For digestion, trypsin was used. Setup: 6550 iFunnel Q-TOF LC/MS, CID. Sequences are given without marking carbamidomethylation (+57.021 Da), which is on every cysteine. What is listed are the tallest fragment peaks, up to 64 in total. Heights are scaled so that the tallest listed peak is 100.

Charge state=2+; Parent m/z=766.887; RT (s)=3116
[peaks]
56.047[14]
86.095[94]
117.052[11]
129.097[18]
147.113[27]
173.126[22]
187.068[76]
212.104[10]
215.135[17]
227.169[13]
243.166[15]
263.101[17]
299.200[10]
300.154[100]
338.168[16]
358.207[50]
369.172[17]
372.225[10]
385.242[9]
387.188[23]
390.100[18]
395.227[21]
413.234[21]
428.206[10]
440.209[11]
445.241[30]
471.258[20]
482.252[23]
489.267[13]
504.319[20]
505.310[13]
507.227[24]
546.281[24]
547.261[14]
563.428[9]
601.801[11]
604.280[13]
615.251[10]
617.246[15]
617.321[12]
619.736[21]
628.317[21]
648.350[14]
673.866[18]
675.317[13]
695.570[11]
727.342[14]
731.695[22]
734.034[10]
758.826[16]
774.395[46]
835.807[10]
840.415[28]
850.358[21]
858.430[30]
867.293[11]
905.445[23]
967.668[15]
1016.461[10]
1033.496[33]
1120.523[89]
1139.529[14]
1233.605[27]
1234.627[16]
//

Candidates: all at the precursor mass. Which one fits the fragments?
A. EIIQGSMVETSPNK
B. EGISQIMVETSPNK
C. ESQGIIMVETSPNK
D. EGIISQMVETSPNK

Best fit: D

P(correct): 99%
Fragment annotation:
| m/z | ion |
|---|---|
| 86.095 | immonium L/I |
| 147.113 | y1 |
| 187.068 | b2 |
| 300.154 | b3 |
| 358.207 | y3 |
| 385.242 | a4 |
| 395.227 | b4-H2O |
| 413.234 | b4 |
| 428.206 | y4-NH3 |
| 445.241 | y4 |
| 482.252 | b5-H2O |
| 546.281 | y5 |
| 617.321 | y11²⁺ |
| 628.317 | b6 |
| 673.866 | y12²⁺ |
| 675.317 | y6 |
| 774.395 | y7 |
| 840.415 | b8-H2O |
| 858.430 | b8 |
| 905.445 | y8 |
| 1016.461 | y9-NH3 |
| 1033.496 | y9 |
| 1120.523 | y10 |
| 1233.605 | y11 |